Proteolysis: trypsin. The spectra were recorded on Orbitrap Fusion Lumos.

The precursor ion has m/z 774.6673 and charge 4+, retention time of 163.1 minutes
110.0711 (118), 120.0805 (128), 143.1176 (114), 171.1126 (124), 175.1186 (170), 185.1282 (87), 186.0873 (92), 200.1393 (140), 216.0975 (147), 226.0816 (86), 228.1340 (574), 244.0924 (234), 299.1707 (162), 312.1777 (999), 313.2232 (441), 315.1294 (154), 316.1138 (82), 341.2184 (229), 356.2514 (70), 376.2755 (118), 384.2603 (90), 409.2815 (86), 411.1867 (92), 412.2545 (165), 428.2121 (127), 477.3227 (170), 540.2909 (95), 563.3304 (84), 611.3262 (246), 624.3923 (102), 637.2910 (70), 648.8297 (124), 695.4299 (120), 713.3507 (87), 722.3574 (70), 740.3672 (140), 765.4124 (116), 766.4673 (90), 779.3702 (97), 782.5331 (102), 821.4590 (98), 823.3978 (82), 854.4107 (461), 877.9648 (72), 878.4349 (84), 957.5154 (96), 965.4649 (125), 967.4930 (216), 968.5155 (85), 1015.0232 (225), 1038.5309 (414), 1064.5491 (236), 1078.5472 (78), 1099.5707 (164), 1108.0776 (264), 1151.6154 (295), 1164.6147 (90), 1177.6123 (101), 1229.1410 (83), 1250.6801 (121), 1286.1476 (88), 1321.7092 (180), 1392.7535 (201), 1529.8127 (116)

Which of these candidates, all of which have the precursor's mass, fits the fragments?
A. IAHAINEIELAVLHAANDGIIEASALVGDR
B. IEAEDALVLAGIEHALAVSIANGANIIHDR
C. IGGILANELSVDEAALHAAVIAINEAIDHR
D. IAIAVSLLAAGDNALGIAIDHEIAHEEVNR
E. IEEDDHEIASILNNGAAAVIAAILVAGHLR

Choice C (IGGILANELSVDEAALHAAVIAINEAIDHR).

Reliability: 0.99
Fragment matches: y1 175.1186, y2 312.1777, y4 540.2909, y5 611.3262, y6 740.3672, y7 854.4107, y8 967.4930, y9 1038.5309, y10 1151.6154, y11 1250.6801, y12 1321.7092, y13 1392.7535, y14 1529.8127, y14++ 765.4124, y18++ 957.5154, y19++ 1015.0232, y20++ 1064.5491, y21++ 1108.0776, y22++ 1164.6147, y23++ 1229.1410, y24++ 1286.1476, b2 171.1126, b3 228.1340, b4 341.2184, y6-H2O 722.3574, y21-NH3++ 1099.5707, a2 143.1176, a3 200.1393, a4 313.2232, int(LA) 185.1282, int(AN) 186.0873, int(NE-CO) 216.0975, int(NE-H2O) 226.0816, int(NE) 244.0924, int(LAN) 299.1707, int(ANE) 315.1294, int(DEA) 316.1138, int(ILAN) 412.2545, int(LANE) 428.2121, Imm-H 110.0711